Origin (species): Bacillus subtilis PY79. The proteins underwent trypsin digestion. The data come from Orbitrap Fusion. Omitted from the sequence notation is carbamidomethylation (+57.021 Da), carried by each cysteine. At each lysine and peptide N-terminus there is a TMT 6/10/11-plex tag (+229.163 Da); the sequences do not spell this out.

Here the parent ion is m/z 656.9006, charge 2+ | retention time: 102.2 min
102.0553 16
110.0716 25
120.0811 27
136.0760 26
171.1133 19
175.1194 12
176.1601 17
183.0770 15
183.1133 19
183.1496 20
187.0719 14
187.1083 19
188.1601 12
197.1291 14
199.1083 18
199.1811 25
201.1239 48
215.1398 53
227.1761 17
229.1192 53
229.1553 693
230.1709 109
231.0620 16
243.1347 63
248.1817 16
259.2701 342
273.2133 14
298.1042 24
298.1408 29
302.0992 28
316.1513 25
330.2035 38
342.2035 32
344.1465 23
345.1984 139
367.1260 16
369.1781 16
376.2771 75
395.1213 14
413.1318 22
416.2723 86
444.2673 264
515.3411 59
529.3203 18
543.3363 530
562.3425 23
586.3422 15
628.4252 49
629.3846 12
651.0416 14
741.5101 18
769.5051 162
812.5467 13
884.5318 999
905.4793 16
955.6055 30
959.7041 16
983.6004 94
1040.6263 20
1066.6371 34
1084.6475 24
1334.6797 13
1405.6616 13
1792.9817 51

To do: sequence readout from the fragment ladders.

The precursor appears at m/z 656.9006 with charge 2+; its neutral mass is 1311.787 Da.

The b-ion series, read from the N-terminus, with a start of 1.007 (one proton):
b1 345.1984: +344.1911 = D with the terminal +229.16
b2 444.2673: +99.0689 = V
b3 543.3363: +99.0690 = V
b5 769.5051: +226.1688 = tentatively L/I + L/I
b6 884.5318: +115.0267 = D
b7 983.6004: +99.0686 = V
b8 1084.6475: +101.0471 = T
(MH+ - H2O) less the final b ion: 210.14 = perhaps L/I + P (order unknown)

The steps fix DVV[226.1688 Da]DVT[210.14 Da], where a mass stands for residues that they leave open.

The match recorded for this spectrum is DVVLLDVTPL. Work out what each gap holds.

LL accounts for the 226.1688 gap (calc. 226.168).
PL accounts for the 210.14 gap (calc. 210.137).
Whole peptide: calculated 1311.785 Da, measured 1311.787.

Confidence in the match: near certain, 99%
What each peak is: b_6+ = 884.5318, y_2+ = 229.1553, b_3+ = 543.3363, b_2+ = 444.2673, b_5+ = 769.5051, b_1+ = 345.1984, tag ion = 230.1709, b_7+ = 983.6004, a_2+ = 416.2723, a_3+ = 515.3411, int(LD) = 229.1192, int(VT) = 201.1239, y_3+ = 330.2035, b_8-H2O+ = 1066.6371, int(LLD) = 342.2035, a_7+ = 955.6055, int(DVT-H2O) = 298.1408, int(DVT) = 316.1513, int(LL-CO) = 199.1811, b_8+ = 1084.6475, int(TP-CO) = 171.1133, int(VT-H2O) = 183.1133, int(TP) = 199.1083, a_5+ = 741.5101, int(LL) = 227.1761